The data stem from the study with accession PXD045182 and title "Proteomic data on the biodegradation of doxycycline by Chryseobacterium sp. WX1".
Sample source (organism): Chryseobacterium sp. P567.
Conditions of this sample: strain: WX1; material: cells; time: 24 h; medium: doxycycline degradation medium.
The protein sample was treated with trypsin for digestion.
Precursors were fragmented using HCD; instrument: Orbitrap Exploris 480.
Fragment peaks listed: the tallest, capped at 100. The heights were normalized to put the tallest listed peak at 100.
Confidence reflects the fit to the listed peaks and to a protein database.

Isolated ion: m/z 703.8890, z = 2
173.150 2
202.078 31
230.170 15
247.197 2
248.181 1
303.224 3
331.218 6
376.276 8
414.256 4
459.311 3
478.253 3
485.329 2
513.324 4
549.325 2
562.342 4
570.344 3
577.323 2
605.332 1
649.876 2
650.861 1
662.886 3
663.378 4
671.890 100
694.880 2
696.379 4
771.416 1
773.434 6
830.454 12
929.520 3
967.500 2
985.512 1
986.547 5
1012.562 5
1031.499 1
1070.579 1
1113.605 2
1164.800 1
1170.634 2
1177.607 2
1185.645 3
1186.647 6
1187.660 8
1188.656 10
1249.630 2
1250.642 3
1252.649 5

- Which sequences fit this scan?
  (tmt)-TM(ox)VGPNGEK(tmt), probability 0.99

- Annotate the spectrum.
  376.276  y1
562.342  y3
773.434  y5
830.454  y6
929.520  y7
331.218  b1
478.253  b2
577.323  b3
1031.499  b8
1012.562  y8-CH4SO
414.256  b2-CH4SO
513.324  b3-CH4SO
570.344  b4-CH4SO
967.500  b8-CH4SO
303.224  a1
549.325  a3
671.890  precursor-CH4SO^2
694.880  precursor-H2O^2
230.170  whole tag

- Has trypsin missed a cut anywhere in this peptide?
  Zero.

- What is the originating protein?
  SRPBCC domain-containing protein (EU348_17765, A0A411DRB8, Chryseobacterium indologenes), residues 66 to 74.

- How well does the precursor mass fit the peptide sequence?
  m/z (calc) = 703.8893; error = -0.5 ppm.

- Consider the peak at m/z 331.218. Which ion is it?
  At m/z 331.218: b1, corresponding to the first residue (T), charge 1+.